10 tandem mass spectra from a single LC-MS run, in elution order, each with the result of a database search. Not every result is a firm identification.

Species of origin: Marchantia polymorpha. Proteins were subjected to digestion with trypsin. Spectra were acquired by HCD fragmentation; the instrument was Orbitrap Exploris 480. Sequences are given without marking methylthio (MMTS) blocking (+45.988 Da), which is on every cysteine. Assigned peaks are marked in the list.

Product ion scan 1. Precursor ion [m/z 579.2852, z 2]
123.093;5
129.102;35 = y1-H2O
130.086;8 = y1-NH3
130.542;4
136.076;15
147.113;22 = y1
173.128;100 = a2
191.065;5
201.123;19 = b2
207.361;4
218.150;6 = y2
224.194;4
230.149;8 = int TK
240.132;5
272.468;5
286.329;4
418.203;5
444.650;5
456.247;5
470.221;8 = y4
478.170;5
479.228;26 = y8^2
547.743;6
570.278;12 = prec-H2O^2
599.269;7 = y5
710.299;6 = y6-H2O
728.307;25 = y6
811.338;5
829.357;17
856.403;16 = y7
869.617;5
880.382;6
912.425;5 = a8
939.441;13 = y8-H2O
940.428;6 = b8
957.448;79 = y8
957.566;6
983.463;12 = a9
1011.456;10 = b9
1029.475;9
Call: SITKEEETAK and a sodium ion in place of a proton (+21.982 Da), position not fixed by the fragments
Certainty: 90%
Other candidates: nothing close

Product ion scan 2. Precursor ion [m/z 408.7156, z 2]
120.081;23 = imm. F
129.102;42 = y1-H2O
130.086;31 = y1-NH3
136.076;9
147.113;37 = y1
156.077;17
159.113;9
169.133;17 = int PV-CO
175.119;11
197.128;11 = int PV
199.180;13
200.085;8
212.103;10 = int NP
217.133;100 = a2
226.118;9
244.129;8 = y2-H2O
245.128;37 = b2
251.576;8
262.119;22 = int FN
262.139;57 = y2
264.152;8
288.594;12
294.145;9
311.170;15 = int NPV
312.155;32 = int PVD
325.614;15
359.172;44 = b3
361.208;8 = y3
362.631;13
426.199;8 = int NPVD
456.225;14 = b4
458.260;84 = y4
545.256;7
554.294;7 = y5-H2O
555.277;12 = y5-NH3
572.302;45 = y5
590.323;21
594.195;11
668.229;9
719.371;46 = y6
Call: PFNPVDK
Certainty: 99%
Other candidates: nothing close

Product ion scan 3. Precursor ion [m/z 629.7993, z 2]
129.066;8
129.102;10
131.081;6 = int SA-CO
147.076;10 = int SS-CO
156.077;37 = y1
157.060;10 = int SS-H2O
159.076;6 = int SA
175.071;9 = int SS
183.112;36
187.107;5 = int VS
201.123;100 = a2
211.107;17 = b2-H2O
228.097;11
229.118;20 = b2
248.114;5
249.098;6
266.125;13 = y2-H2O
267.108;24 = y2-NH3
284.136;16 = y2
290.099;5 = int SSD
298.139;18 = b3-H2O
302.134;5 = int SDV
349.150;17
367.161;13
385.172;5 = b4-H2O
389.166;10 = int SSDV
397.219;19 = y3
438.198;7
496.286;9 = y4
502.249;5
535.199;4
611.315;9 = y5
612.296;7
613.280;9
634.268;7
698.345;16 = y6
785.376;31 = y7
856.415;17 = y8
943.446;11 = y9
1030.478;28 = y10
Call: EVSSASSDVIQH
Certainty: 99%
Other candidates: nothing close

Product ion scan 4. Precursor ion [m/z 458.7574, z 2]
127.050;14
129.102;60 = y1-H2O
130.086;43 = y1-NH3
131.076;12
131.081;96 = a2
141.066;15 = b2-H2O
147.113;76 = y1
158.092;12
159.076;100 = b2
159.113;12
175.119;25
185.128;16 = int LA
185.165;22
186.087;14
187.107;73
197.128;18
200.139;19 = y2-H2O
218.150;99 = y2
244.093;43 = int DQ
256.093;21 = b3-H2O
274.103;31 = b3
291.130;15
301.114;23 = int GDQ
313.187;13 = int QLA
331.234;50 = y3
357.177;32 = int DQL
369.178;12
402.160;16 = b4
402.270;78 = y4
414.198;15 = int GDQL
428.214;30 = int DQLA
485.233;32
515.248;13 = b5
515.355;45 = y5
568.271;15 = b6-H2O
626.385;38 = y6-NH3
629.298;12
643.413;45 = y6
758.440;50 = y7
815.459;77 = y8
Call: TGDQLAIAK
Certainty: 99%
Other candidates: nothing close

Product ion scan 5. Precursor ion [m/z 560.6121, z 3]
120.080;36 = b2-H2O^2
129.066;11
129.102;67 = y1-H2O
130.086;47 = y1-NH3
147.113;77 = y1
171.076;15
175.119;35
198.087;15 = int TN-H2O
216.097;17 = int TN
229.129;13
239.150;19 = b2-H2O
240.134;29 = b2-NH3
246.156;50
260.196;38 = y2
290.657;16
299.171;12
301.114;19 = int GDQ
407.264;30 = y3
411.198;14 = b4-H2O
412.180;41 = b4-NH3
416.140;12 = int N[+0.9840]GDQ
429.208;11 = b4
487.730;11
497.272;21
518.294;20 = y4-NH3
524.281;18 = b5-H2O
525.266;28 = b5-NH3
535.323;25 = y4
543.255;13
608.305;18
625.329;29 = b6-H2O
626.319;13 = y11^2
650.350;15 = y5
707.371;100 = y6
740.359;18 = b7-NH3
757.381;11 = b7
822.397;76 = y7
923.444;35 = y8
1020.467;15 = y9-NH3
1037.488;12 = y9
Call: QKGDLTNTN[+0.9840]GDQFLK
Certainty: 99%
Other candidates: nothing close

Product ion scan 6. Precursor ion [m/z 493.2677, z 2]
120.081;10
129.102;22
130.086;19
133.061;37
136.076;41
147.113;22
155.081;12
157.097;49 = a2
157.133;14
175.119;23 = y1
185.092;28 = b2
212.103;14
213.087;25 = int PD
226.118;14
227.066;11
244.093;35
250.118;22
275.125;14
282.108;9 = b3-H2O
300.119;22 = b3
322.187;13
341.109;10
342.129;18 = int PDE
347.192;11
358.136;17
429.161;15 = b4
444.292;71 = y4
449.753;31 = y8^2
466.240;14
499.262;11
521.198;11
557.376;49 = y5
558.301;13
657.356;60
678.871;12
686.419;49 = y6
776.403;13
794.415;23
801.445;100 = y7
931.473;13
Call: SPDEIGLVR
Certainty: 99%
Other candidates: nothing close

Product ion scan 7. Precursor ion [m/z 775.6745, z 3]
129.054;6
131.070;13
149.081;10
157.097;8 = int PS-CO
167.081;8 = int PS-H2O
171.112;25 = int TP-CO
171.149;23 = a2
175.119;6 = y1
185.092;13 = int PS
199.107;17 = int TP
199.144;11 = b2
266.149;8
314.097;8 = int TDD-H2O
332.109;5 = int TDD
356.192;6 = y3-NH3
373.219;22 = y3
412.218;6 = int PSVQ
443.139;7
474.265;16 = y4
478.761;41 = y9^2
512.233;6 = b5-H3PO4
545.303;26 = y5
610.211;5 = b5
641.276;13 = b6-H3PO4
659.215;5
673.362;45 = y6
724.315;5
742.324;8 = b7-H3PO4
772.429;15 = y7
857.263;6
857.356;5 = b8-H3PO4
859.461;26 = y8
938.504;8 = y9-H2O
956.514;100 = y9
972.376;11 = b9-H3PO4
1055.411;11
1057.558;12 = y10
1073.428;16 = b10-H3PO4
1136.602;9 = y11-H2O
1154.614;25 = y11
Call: VVT[+79.9663]DDETDDTPTPSVQATPTR
Certainty: 95%
Other candidates: nothing close

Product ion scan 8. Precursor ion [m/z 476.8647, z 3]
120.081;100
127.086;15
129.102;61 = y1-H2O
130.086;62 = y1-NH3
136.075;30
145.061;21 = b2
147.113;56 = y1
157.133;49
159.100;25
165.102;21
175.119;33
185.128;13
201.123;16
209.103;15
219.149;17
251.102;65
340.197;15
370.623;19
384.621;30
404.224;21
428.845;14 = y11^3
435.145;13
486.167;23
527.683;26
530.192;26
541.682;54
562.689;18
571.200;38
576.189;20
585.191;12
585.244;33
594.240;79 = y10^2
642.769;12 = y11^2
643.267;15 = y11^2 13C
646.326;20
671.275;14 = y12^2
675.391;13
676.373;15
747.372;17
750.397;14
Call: SGPPLCEEGQSIK plus a calcium ion in place of two protons (+37.947 Da), site not determined
Certainty: 40%
Other candidates: nothing close

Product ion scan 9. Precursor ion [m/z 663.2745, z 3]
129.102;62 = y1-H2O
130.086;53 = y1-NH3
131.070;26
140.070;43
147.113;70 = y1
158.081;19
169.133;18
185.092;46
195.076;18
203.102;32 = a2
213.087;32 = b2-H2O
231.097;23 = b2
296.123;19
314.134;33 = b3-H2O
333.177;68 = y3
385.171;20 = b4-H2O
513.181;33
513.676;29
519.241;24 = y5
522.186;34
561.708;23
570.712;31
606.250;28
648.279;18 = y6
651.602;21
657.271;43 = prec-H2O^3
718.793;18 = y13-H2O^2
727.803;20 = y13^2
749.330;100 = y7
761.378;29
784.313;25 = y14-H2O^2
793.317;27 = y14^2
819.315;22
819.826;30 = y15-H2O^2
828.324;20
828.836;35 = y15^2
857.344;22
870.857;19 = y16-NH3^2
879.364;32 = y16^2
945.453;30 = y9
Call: ETTAMEVENPVTEADGEK + a calcium ion in place of two protons (+37.947 Da) (site open)
Certainty: 90%
Other candidates: nothing close

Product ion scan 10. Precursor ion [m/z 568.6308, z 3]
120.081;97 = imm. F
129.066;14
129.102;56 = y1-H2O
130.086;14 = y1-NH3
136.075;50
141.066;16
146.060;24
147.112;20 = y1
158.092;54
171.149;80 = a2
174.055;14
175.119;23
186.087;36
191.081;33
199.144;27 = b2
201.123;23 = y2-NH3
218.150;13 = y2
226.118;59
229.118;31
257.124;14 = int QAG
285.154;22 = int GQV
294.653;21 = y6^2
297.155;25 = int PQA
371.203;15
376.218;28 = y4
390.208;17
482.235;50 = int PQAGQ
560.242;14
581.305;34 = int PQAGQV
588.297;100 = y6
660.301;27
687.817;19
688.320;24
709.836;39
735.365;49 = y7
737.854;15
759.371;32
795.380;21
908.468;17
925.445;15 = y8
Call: VVPQAGQVW[+3.9949]FPDSAAK
Certainty: 40%
Other candidates: nothing close